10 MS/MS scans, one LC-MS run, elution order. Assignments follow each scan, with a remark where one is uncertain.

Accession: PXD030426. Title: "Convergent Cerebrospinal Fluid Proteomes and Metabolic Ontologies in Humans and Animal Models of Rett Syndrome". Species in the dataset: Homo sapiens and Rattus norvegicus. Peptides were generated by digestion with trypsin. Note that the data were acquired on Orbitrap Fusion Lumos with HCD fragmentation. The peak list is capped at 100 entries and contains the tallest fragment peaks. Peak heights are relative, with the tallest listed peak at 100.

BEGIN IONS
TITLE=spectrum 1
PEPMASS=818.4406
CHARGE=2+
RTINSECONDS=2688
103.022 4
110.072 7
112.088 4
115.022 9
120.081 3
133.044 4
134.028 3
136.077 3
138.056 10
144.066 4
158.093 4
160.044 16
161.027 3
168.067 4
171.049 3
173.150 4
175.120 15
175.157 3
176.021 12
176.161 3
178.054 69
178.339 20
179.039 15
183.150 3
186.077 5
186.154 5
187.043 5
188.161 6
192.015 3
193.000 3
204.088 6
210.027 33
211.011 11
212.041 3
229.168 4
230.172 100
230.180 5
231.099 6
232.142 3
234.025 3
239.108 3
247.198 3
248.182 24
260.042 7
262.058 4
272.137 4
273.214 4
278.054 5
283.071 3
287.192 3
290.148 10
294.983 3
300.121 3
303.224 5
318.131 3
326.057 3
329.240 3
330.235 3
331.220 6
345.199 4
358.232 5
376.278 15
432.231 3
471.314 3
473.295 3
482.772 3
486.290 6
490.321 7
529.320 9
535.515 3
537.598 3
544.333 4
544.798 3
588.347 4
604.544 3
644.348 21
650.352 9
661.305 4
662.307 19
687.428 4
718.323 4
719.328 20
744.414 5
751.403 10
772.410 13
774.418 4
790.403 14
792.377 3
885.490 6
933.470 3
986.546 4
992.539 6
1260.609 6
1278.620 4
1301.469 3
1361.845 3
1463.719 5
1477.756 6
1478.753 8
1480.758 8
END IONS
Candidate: (tmt)-AK(succ)DQLTC(cam)NK(tmt)
Estimated probability: 0.40
Alternative assignments: none of these [0.60]
Matched peaks:
y1 376.278
y2 490.321
y3 650.352
y4 751.403
y6 992.539
b2 529.320
b3 644.348
b4 772.410
b5 885.490
b6 986.546
b8 1260.609
y2-NH3 473.295
a1 273.214
a4 744.414
imm(C(cam)) 133.044
tag ion 230.172

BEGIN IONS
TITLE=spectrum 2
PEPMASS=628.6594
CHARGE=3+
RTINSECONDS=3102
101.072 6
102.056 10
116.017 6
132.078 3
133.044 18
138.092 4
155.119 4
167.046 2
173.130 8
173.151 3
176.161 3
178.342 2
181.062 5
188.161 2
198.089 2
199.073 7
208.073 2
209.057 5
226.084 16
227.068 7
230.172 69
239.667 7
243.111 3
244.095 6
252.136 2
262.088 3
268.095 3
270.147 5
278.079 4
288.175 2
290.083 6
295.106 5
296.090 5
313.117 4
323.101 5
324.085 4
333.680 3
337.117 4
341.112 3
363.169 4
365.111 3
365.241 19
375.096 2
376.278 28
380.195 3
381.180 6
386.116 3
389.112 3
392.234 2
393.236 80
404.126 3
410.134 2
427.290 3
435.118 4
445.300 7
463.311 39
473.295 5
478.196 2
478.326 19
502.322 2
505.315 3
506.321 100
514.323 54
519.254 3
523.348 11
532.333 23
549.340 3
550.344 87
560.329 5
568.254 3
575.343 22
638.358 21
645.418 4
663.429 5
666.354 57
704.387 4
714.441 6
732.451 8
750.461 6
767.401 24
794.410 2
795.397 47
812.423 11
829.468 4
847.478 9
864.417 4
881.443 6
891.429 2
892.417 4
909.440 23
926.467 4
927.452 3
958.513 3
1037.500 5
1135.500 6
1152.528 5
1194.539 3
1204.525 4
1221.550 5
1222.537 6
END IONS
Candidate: (tmt)-YIC(cam)ENQDS(-h2o)ISSK(tmt)
Estimated probability: 0.85
Alternative assignments: none of these [0.15]
Matched peaks:
y1 376.278
y2 463.311
y3 550.344
y4 663.429
y5 732.451
y6 847.478
b1 393.236
b2 506.321
b3 666.354
b4 795.397
b5 909.440
b6 1037.500
b7 1152.528
b8 1221.550
y2-H2O 445.300
y3-H2O 532.333
y4-H2O 645.418
y5-H2O 714.441
y6-H2O 829.468
y7-NH3 958.513
b5-H2O 891.429
b5-NH3 892.417
b7-NH3 1135.500
b8-NH3 1204.525
a1 365.241
a2 478.326
a3 638.358
a4 767.401
a5 881.443
internal EN-H2O 226.084
internal NQ 243.111
internal EN 244.095
internal S(-h2o)IS-H2O 252.136
internal C(cam)E-CO 262.088
internal S(-h2o)IS 270.147
internal C(cam)E 290.083
internal QDS(-h2o)-H2O 295.106
internal QDS(-h2o) 313.117
internal C(cam)EN-H2O 386.116
internal C(cam)EN 404.126
imm(Q) 101.072
imm(E) 102.056
imm(C(cam)) 133.044
tag ion 230.172

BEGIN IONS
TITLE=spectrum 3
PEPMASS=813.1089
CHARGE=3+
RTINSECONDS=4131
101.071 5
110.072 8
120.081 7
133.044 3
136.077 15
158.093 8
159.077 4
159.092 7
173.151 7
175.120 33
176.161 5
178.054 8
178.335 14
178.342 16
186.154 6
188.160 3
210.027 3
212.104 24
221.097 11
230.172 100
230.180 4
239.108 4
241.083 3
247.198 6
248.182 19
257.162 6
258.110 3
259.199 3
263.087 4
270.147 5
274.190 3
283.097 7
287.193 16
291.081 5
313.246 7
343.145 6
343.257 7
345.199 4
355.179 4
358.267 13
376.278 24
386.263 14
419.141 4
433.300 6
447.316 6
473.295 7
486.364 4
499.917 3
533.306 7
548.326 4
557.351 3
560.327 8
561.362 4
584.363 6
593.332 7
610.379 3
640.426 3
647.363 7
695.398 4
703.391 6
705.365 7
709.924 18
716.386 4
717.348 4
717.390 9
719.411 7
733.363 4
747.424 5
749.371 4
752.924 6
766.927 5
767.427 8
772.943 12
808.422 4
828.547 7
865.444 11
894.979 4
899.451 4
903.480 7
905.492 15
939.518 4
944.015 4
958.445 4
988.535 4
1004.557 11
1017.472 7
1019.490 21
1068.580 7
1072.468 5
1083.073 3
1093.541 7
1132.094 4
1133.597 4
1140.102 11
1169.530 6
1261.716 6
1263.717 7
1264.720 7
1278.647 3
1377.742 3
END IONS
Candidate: (tmt)-GVSSSQEN(deam)GK(tmt)VWSVASTVR
Estimated probability: 0.99
Alternative assignments: none
Matched peaks:
y1 175.120
y2 274.190
y5 533.306
y7 719.411
y8 905.492
y9 1004.557
y11^2 709.924
b1 287.193
b2 386.263
b3 473.295
b4 560.327
b5 647.363
b8 1019.490
b10^2 717.390
b11^2 766.927
b13^2 903.480
b15^2 988.535
y1-NH3 158.093
y2-NH3 257.162
b14-H2O^2 944.015
a1 259.199
a2 358.267
imm(Q) 101.071
imm(W) 159.092
tag ion 230.172
b11^2 iso1 767.427

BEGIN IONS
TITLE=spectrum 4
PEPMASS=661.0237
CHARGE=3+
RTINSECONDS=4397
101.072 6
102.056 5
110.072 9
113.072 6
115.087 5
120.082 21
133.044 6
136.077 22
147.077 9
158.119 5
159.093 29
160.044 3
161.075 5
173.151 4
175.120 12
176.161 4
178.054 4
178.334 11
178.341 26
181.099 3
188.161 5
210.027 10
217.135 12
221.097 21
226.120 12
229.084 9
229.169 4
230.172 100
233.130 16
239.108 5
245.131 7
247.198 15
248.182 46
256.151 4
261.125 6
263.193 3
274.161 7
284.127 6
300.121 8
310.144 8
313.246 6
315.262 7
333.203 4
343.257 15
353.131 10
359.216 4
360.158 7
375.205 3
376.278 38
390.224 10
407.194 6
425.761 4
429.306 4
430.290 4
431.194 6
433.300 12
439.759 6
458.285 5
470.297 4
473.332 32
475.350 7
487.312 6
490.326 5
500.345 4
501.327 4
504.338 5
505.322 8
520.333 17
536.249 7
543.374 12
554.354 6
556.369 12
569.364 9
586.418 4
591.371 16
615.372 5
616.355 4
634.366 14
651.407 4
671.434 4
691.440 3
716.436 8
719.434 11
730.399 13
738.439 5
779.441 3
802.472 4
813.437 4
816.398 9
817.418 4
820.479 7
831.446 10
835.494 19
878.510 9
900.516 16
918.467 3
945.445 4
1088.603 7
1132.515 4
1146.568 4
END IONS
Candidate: K(tmt)AADDTWEPFASGK(tmt)
Estimated probability: 0.85
Alternative assignments: none of these [0.15]
Matched peaks:
y1 376.278
y2 433.300
y3 520.333
y4 591.371
y5 738.439
y6 835.494
b2 429.306
b3 500.345
b4 615.372
b5 730.399
b6 831.446
b8 1146.568
b6-H2O 813.437
imm(E) 102.056
imm(F) 120.082
imm(W) 159.093
tag ion 230.172

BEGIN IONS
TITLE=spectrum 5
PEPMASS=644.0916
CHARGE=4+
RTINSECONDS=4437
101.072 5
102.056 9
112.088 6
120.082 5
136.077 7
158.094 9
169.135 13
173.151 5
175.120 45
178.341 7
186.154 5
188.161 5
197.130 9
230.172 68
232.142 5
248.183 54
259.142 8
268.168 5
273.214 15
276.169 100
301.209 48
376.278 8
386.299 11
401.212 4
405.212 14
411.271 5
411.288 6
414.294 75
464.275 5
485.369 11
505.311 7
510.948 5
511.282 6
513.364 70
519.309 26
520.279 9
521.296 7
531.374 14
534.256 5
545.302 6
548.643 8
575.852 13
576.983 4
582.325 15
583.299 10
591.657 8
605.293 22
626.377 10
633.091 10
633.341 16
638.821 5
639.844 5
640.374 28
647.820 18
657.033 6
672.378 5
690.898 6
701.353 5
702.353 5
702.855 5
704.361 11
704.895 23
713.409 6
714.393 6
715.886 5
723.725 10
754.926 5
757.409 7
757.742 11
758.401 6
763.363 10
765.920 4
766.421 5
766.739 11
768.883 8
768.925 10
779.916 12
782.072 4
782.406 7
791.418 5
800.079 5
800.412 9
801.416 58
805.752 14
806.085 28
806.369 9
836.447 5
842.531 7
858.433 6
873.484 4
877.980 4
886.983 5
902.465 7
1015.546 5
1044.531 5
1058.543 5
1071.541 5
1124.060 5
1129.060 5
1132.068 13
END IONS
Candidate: (tmt)-AYK(tmt)SELEEQLTPVAEETR + a sodium ion in place of a proton (+21.982 Da) (site open)
Estimated probability: 0.90
Alternative assignments: none
Matched peaks:
y1 175.120
y2 276.169
y3 405.212
y4 534.256
y5 605.293
y6 704.361
y7 801.416
y7^2 401.212
y8 902.465
y9 1015.546
y11^2 647.820
y13^2 768.883
b1 301.209
b2 464.275
b3^2 411.271
b5^2 519.309
b6^2 575.852
b7^2 640.374
b8^2 715.886
b9^2 779.916
b11^2 886.983
y1-NH3 158.094
y2-NH3 259.142
y11-H2O^2 638.821
b11-H2O^2 877.980
a1 273.214
precursor-NH3^4 639.844
internal PVA 268.168
imm(Q) 101.072
imm(E) 102.056
imm(R-NH3) 112.088
imm(Y) 136.077
tag ion 230.172

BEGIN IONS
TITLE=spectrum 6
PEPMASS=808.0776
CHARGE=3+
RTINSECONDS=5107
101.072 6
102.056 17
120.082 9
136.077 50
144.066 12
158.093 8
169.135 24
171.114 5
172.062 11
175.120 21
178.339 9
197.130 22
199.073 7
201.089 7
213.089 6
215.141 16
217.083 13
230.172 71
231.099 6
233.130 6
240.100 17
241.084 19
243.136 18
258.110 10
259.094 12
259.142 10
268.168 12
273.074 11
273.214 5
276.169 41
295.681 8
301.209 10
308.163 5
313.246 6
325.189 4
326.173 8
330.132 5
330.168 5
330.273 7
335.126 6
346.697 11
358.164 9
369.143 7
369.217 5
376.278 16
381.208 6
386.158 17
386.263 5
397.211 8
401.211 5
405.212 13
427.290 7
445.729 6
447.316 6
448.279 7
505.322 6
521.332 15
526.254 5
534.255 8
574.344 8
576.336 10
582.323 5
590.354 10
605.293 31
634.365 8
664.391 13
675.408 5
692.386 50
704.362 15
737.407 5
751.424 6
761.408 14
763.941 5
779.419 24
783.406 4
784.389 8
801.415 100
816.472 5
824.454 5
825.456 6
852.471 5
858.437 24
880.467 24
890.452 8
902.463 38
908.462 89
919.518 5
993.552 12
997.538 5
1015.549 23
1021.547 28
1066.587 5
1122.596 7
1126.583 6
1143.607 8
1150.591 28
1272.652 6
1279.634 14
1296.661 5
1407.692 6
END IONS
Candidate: (tmt)-AYK(succ)SELEEQLTPVAEETR
Estimated probability: 0.90
Alternative assignments: none
Matched peaks:
y1 175.120
y2 276.169
y3 405.212
y4 534.255
y5 605.293
y6 704.362
y7 801.415
y7^2 401.211
y8 902.463
y9 1015.549
y10 1143.607
y11 1272.652
b1 301.209
b3 692.386
b3^2 346.697
b4 779.419
b5 908.462
b6 1021.547
b7 1150.591
b8 1279.634
b9 1407.692
y1-NH3 158.093
y2-NH3 259.142
y7-H2O 783.406
y7-NH3 784.389
y9-H2O 997.538
y10-NH3 1126.583
b4-H2O 761.408
b4-H2O^2 381.208
b5-H2O 890.452
b5-H2O^2 445.729
a1 273.214
a3 664.391
a4 751.424
a5 880.467
a6 993.552
a7 1122.596
internal PV-CO 169.135
internal VA 171.114
internal PV 197.130
internal SE-H2O 199.073
internal AE 201.089
internal ET-H2O 213.089
internal LT 215.141
internal SE 217.083
internal ET 231.099
internal EQ-H2O 240.100
internal EE-H2O 241.084
internal EL 243.136
internal EQ 258.110
internal EE 259.094
internal PVA 268.168
internal AEE 330.132
internal SEL 330.168
internal TPVA 369.217
internal PVAE 397.211
internal PVAEE 526.254
imm(Q) 101.072
imm(E) 102.056
imm(Y) 136.077
tag ion 230.172

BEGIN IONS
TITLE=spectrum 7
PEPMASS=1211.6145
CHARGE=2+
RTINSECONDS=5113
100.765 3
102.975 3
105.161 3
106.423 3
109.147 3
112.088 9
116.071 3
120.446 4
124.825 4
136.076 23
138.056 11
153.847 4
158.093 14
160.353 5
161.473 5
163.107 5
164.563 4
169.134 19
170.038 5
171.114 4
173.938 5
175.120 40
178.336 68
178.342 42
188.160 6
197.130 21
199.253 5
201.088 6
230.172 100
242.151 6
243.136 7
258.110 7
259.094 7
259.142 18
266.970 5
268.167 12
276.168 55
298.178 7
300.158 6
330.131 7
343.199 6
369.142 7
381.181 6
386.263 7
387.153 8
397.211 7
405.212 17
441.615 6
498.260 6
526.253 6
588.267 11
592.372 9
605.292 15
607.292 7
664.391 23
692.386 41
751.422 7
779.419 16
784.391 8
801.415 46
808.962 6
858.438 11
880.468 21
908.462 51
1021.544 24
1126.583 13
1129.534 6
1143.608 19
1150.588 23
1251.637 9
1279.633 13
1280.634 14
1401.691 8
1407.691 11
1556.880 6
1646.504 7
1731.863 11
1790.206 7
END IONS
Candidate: (tmt)-AYK(succ)SELEEQLTPVAEETR
Estimated probability: 0.90
Alternative assignments: none
Matched peaks:
y1 175.120
y2 276.168
y3 405.212
y5 605.292
y7 801.415
y10 1143.608
y12 1401.691
b3 692.386
b4 779.419
b5 908.462
b6 1021.544
b7 1150.588
b8 1279.633
b9 1407.691
y1-NH3 158.093
y2-NH3 259.142
y5-NH3 588.267
y7-NH3 784.391
y10-NH3 1126.583
a3 664.391
a4 751.422
a5 880.468
a8 1251.637
internal PV-CO 169.134
internal VA 171.114
internal PV 197.130
internal AE 201.088
internal QL 242.151
internal EL 243.136
internal EQ 258.110
internal EE 259.094
internal PVA 268.167
internal TPV 298.178
internal VAE 300.158
internal AEE 330.131
internal QLT 343.199
internal EEQ-H2O 369.142
internal EEQ 387.153
internal PVAE 397.211
internal PVAEE 526.253
imm(R-NH3) 112.088
imm(Y) 136.076
tag ion 230.172
b8 iso1 1280.634

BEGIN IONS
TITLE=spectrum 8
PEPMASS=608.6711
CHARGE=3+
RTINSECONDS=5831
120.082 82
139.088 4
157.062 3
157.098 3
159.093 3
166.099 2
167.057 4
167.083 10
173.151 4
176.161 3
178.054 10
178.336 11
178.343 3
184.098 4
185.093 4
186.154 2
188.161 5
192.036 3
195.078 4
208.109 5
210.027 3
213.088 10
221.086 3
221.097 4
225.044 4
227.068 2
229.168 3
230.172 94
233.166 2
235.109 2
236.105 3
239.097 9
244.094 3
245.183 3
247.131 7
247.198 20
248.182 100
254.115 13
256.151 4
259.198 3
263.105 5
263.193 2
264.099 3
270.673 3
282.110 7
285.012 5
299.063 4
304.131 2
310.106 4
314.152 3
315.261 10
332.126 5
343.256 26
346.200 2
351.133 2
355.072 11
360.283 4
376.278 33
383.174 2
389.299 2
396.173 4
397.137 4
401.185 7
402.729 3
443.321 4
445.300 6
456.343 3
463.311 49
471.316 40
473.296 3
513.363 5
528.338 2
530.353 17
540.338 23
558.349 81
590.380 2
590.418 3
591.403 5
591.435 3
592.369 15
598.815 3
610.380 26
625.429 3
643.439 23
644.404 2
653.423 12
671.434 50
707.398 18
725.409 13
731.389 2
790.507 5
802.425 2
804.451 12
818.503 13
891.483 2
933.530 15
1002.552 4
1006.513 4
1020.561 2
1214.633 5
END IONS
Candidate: (tmt)-LQSLFDSPD(-h2o)FSK(tmt)
Estimated probability: 0.85
Alternative assignments: none of these [0.15]
Matched peaks:
y1 376.278
y2 463.311
y3 610.380
y4 707.398
y5 804.451
y5^2 402.729
y6 891.483
y7 1006.513
b1 343.256
b2 471.316
b3 558.349
b4 671.434
b5 818.503
b6 933.530
b7 1020.561
b9 1214.633
y2-H2O 445.300
y3-H2O 592.369
b3-H2O 540.338
b4-H2O 653.423
b7-H2O 1002.552
a1 315.261
a2 443.321
a3 530.353
a4 643.439
a5 790.507
internal SP-CO 157.098
internal PD(-h2o)-CO 167.083
internal SP 185.093
internal PD(-h2o) 195.078
internal FS 235.109
internal FD 263.105
internal SPD(-h2o)-H2O 264.099
internal SPD(-h2o) 282.110
internal D(-h2o)FS 332.126
internal DSPD(-h2o) 397.137
imm(F) 120.082
tag ion 230.172

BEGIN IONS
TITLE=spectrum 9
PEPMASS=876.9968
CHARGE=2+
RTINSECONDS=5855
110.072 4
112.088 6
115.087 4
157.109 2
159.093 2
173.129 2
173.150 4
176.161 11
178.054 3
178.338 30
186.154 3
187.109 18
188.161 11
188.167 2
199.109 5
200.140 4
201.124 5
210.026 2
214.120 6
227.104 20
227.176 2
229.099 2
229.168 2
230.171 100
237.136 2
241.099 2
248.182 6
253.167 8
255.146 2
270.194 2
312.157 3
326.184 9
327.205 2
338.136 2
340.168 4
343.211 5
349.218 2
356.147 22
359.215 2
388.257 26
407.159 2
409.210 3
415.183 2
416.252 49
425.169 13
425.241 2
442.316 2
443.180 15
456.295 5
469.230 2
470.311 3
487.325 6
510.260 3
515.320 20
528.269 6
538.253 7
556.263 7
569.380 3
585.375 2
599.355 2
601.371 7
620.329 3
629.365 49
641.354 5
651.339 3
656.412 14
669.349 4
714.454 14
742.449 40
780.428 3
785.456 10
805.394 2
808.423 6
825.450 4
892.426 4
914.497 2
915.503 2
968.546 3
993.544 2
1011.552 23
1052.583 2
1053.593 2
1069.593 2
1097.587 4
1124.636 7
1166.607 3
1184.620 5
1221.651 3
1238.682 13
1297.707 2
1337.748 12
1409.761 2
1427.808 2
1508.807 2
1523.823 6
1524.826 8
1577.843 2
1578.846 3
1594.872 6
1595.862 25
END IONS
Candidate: (tmt)-WVNLPEESLLRPA
Estimated probability: 0.99
Alternative assignments: none
Matched peaks:
y2 187.109
y3 343.211
y4 456.295
y5 569.380
y6 656.412
y7 785.456
y8 914.497
y9 1011.552
y10 1124.636
y11 1238.682
y12 1337.748
b1 416.252
b2 515.320
b3 629.365
b4 742.449
b6 968.546
b7 1097.587
b8 1184.620
b9 1297.707
y3-NH3 326.184
y9-H2O 993.544
y11-NH3 1221.651
b8-H2O 1166.607
a1 388.257
a2 487.325
a3 601.371
a4 714.454
a7 1069.593
internal SL-CO 173.129
internal PE-CO 199.109
internal SL 201.124
internal VN 214.120
internal PE 227.104
internal LL 227.176
internal LR 270.194
internal VNL 327.205
internal PEE-H2O 338.136
internal PEE 356.147
internal PEES 443.180
internal LPEE 469.230
internal SLLR 470.311
internal PEESL 556.263
internal PEESLL 669.349
imm(R-NH3) 112.088
imm(W) 159.093
tag ion 230.171
y8 iso1 915.503

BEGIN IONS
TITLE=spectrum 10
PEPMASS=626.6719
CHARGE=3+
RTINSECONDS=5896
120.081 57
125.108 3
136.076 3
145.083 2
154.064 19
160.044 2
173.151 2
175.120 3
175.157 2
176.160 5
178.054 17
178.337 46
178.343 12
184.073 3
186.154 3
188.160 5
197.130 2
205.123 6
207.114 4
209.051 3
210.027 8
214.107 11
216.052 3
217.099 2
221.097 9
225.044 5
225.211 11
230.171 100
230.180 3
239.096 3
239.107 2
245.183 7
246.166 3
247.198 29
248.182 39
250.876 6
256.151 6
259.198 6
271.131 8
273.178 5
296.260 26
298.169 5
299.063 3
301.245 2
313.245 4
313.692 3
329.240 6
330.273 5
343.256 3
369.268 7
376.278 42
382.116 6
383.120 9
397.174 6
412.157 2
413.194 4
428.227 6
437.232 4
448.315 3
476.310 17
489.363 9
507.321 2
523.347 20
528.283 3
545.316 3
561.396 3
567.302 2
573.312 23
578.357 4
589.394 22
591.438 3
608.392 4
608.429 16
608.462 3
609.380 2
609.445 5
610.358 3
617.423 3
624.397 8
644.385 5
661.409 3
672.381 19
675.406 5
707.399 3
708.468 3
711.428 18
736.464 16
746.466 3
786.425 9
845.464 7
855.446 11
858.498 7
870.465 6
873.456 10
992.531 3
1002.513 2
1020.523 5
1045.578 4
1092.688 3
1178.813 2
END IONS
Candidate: (tmt)-DK(succ)VNSFFSTFK(tmt)
Estimated probability: 0.90
Alternative assignments: none
Matched peaks:
y1 376.278
y2 523.347
y3 624.397
y4 711.428
y5 858.498
b2 573.312
b3 672.381
b4 786.425
b5 873.456
b5^2 437.232
b6 1020.523
b5-H2O 855.446
b5-H2O^2 428.227
b6-H2O 1002.513
a2 545.316
a3 644.385
a5 845.464
a6 992.531
imm(F) 120.081
tag ion 230.171